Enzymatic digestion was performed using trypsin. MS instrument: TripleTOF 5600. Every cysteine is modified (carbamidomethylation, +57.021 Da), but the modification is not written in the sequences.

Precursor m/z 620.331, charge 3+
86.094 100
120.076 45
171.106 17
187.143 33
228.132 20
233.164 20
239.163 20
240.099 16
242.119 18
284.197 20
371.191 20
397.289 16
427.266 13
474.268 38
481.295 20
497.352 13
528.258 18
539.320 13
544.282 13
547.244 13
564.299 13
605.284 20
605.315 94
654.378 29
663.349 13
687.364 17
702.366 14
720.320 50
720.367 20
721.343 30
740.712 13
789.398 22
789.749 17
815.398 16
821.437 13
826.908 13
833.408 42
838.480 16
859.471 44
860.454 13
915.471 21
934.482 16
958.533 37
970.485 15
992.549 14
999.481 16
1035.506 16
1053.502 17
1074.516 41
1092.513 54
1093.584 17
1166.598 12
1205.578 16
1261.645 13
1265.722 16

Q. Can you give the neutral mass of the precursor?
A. 1857.971 Da, found by subtracting 1.00728 from the m/z and multiplying the difference by 3.

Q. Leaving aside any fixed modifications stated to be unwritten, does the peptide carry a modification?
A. Negative.

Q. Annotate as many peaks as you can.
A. 86.094 -> Imm-L/I, 605.315 -> y5, 720.320 -> y6, 833.408 -> y7, 1074.516 -> y10-H2O, 474.268 -> y4, 654.378 -> b6, 284.197 -> b3, 371.191 -> LEQ internal, 815.398 -> y7-H2O, 934.482 -> y8, 1035.506 -> y9

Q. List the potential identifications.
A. VALLEQLGTTLDMGELR
Confidence in the match: 0.99

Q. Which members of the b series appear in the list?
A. b3 and b6.

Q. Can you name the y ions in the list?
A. y4, y5, y6, y7, y8 and y9.

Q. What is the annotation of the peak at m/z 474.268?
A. The m/z 474.268 peak is y4, meaning the last 4 residues (GELR), charge 1+.

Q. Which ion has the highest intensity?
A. The peak at m/z 86.094 is the ion Imm-L/I, which here means the immonium ion of leucine or isoleucine.